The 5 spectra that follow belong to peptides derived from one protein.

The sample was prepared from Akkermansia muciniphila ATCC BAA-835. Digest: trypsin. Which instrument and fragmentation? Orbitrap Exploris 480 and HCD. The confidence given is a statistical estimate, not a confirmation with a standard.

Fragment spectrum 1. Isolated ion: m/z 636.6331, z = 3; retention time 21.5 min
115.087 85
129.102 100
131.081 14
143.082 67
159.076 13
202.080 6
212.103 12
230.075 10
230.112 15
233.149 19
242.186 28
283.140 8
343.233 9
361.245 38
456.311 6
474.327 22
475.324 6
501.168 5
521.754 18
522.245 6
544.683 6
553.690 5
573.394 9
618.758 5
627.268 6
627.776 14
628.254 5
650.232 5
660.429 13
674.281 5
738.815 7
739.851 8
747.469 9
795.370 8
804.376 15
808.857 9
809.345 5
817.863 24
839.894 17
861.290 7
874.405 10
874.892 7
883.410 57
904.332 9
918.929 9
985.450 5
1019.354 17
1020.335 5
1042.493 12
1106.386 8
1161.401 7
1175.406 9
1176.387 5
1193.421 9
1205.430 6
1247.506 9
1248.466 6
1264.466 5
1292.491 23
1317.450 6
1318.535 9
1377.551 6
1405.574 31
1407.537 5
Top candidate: AASAEDRDDDDSSVIKTI
Est. probability: 0.99
What each peak is:
m/z 233.149: y2+
m/z 361.245: y3+
m/z 474.327: y4+
m/z 573.394: y5+
m/z 660.429: y6+
m/z 747.469: y7+
m/z 739.851: y13++
m/z 804.376: y14++
m/z 839.894: y15++
m/z 883.410: y16++
m/z 918.929: y17++
m/z 143.082: b2+
m/z 230.112: b3+
m/z 1248.466: b12+
m/z 343.233: y3-H2O+
m/z 456.311: y4-H2O+
m/z 795.370: y14-H2O++
m/z 874.405: y16-H2O++
m/z 874.892: y16-NH3++
m/z 212.103: b3-H2O+
m/z 283.140: b4-H2O+
m/z 115.087: a2+
m/z 131.081: internal AS-CO
m/z 159.076: internal AS
m/z 242.186: internal IK

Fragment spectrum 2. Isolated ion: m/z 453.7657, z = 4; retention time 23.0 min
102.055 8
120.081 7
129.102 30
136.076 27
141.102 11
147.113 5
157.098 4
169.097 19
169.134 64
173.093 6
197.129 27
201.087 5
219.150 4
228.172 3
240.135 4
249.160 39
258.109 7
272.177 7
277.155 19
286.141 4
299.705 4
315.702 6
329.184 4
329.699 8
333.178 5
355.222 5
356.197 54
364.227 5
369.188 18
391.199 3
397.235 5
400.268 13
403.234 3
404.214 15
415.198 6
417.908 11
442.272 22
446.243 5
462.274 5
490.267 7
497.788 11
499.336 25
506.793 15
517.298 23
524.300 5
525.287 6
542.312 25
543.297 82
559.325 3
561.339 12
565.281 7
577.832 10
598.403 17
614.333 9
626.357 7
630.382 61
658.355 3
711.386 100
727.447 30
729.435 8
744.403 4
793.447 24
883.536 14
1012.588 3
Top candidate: VKFVSPAAEGVEVVKPR
Est. probability: 0.98
What each peak is:
m/z 400.268: y3+
m/z 499.336: y4+
m/z 598.403: y5+
m/z 299.705: y5++
m/z 727.447: y6+
m/z 364.227: y6++
m/z 883.536: y8+
m/z 442.272: y8++
m/z 1012.588: y9+
m/z 506.793: y9++
m/z 542.312: y10++
m/z 577.832: y11++
m/z 626.357: y12++
m/z 417.908: y12+++
m/z 228.172: b2+
m/z 561.339: b5+
m/z 329.699: b6++
m/z 729.435: b7+
m/z 543.297: b11++
m/z 355.222: y6-H2O++
m/z 497.788: y9-H2O++
m/z 240.135: internal PAA
m/z 258.109: internal AEG
m/z 286.141: internal EGV
m/z 462.274: internal KFVS
m/z 102.055: immonium E
m/z 120.081: immonium F

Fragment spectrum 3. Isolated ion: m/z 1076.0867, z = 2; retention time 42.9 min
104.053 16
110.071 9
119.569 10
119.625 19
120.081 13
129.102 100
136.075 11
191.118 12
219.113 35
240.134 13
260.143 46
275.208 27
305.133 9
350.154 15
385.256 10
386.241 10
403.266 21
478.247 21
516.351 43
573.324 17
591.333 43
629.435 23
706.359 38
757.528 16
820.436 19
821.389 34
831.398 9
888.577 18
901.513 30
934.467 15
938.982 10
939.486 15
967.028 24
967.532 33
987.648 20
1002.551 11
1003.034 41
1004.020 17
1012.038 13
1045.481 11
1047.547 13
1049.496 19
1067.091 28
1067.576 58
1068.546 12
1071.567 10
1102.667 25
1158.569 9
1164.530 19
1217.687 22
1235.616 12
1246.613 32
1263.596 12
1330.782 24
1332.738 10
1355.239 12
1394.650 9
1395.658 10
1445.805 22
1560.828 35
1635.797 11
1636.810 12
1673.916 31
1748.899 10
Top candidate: FAMKLDDLDDVMKILQKK
Est. probability: 0.99
What each peak is:
m/z 275.208: y2+
m/z 403.266: y3+
m/z 516.351: y4+
m/z 629.435: y5+
m/z 757.528: y6+
m/z 888.577: y7+
m/z 987.648: y8+
m/z 1102.667: y9+
m/z 1217.687: y10+
m/z 1330.782: y11+
m/z 1445.805: y12+
m/z 1560.828: y13+
m/z 1673.916: y14+
m/z 901.513: y15++
m/z 967.028: y16++
m/z 1002.551: y17++
m/z 219.113: b2+
m/z 350.154: b3+
m/z 478.247: b4+
m/z 591.333: b5+
m/z 706.359: b6+
m/z 821.389: b7+
m/z 934.467: b8+
m/z 1049.496: b9+
m/z 1164.530: b10+
m/z 1263.596: b11+
m/z 1394.650: b12+
m/z 1635.797: b14+
m/z 1748.899: b15+
m/z 938.982: b16++
m/z 1003.034: b17++
m/z 129.102: y1-H2O+
m/z 385.256: y3-H2O+
m/z 386.241: y3-NH3+
m/z 573.324: b5-H2O+
m/z 191.118: a2+
m/z 1067.091: precursor-H2O++
m/z 1067.576: precursor-NH3++
m/z 260.143: internal MK
m/z 104.053: immonium M
m/z 120.081: immonium F
m/z 939.486: b16++ 13C
m/z 967.532: y16++ 13C
m/z 1395.658: b12+ 13C
m/z 1636.810: b14+ 13C

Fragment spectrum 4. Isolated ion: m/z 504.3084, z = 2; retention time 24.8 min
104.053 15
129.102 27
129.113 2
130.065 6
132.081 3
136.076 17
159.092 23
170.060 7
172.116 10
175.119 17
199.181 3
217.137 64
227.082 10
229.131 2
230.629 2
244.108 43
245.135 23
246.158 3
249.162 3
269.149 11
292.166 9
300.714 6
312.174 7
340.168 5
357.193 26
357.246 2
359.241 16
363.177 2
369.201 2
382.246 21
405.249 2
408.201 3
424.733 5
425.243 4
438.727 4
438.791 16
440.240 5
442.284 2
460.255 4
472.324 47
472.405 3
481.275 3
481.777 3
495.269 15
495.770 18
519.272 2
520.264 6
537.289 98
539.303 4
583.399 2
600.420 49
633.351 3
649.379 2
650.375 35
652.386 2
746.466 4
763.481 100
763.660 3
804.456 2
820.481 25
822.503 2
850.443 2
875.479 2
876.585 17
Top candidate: MLYKLLAR
Est. probability: 0.99
What each peak is:
m/z 175.119: y1+
m/z 246.158: y2+
m/z 359.241: y3+
m/z 472.324: y4+
m/z 600.420: y5+
m/z 300.714: y5++
m/z 763.481: y6+
m/z 382.246: y6++
m/z 438.791: y7++
m/z 245.135: b2+
m/z 408.201: b3+
m/z 649.379: b5+
m/z 229.131: y2-NH3+
m/z 583.399: y5-NH3+
m/z 746.466: y6-NH3+
m/z 519.272: b4-NH3+
m/z 217.137: a2+
m/z 292.166: internal YK
m/z 405.249: internal LYK
m/z 104.053: immonium M
m/z 129.113: immonium R
m/z 136.076: immonium Y
Likely co-fragmented peptide: WGILPAGHR, charge 2, m/z 503.78; its peaks: b2+ 244.108, b3+ 357.193, y3+ 369.201, y4+ 440.240, y5+ 537.289, y6+ 650.375, y8+ 820.481

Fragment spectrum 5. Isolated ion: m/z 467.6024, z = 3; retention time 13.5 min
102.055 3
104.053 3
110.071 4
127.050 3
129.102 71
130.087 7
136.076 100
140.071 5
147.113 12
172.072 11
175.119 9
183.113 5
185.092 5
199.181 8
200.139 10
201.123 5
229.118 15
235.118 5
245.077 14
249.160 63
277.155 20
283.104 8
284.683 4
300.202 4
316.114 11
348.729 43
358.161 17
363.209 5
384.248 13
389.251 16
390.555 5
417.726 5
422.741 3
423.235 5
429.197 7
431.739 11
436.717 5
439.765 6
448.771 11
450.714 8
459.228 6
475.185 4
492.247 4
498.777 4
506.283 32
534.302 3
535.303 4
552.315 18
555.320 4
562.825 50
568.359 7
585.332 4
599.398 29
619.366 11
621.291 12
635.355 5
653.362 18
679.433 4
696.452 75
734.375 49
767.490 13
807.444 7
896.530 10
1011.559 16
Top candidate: YLIDEAPPAKRK
Est. probability: 0.99
What each peak is:
m/z 147.113: y1+
m/z 599.398: y5+
m/z 300.202: y5++
m/z 696.452: y6+
m/z 348.729: y6++
m/z 767.490: y7+
m/z 384.248: y7++
m/z 896.530: y8+
m/z 448.771: y8++
m/z 1011.559: y9+
m/z 506.283: y9++
m/z 562.825: y10++
m/z 619.366: y11++
m/z 277.155: b2+
m/z 129.102: y1-H2O+
m/z 130.087: y1-NH3+
m/z 439.765: y8-H2O++
m/z 249.160: a2+
m/z 200.139: internal AK
m/z 201.123: internal ID-CO
m/z 229.118: internal ID
m/z 245.077: internal DE
m/z 316.114: internal DEA
m/z 358.161: internal IDE
m/z 429.197: internal IDEA
m/z 102.055: immonium E
m/z 136.076: immonium Y

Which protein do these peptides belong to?
Uncharacterized protein (Amuc_0126, B2ULS6).

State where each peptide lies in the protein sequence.
VKFVSPAAEGVEVVKPR (31-47), FAMKLDDLDDVMKILQKK (482-499), YLIDEAPPAKRK (515-526), MLYKLLAR (546-553), AASAEDRDDDDSSVIKTI (752-769).

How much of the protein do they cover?
73 of 769 residues, which is 9%.